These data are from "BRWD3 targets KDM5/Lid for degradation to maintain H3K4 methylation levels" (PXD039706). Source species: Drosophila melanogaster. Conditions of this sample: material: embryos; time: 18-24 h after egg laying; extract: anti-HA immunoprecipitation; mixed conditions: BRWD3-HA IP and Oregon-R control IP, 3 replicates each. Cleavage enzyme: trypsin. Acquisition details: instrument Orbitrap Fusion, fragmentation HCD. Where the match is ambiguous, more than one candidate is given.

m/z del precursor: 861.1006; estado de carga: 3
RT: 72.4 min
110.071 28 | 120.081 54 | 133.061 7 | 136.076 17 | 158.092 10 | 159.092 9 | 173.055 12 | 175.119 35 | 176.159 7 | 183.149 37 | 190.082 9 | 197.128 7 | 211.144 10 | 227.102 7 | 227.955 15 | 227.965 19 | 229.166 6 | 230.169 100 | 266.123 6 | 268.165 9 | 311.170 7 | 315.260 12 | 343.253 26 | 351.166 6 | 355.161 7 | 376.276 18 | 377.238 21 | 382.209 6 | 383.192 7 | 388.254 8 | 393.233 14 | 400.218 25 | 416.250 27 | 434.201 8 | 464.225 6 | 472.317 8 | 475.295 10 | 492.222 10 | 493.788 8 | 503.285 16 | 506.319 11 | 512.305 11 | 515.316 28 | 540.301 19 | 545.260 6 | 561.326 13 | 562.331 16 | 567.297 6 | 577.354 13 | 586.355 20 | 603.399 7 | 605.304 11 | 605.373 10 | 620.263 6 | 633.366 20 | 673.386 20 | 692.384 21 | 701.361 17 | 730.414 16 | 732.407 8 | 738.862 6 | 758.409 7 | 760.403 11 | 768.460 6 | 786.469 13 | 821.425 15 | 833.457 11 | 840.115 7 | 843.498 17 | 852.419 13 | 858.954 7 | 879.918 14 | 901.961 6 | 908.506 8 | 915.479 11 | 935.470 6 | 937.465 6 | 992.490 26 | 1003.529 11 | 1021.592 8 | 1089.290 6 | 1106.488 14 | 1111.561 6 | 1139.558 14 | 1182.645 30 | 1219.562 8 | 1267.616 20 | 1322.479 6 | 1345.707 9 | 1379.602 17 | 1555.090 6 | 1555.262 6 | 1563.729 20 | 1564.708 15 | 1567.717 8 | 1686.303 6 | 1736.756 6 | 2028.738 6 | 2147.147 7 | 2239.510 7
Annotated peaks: 110.071 -> imm. H, 120.081 -> imm. F, 133.061 -> y1, 136.076 -> imm. Y, 173.055 -> y2-NH3, 190.082 -> y2, 230.169 -> tag ion, 266.123 -> int. GAH, 268.165 -> int. PIG, 311.170 -> int. PNV, 355.161 -> int. QPE, 382.209 -> y4-H2O, 383.192 -> y4-NH3, 393.233 -> b1, 400.218 -> y4, 492.222 -> int. PEGAH, 506.319 -> b2, 577.354 -> b3, 605.304 -> int. PEGAHL, 692.384 -> b4, 821.425 -> b5, 879.918 -> b14²⁺, 935.470 -> b6, 992.490 -> b7, 1111.561 -> a8, 1139.558 -> b8, 1267.616 -> b9
First choice: [+229.1629]-YIADENGFQPEGAHLPNVPIGN (0.99)
Chemical formula: C113[13C]4H174N29[15N]O36; Bond coverage: 13 of 21; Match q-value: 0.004; Source protein: Cuticle protein DCP2 (Lcp65Ac, P92181); Protein's organism: Drosophila melanogaster; Observed mass: 2580.280 Da; Termini: one end was not made by the enzyme; Stretches of unproven order: P10-H14, L15-V18, P19-I20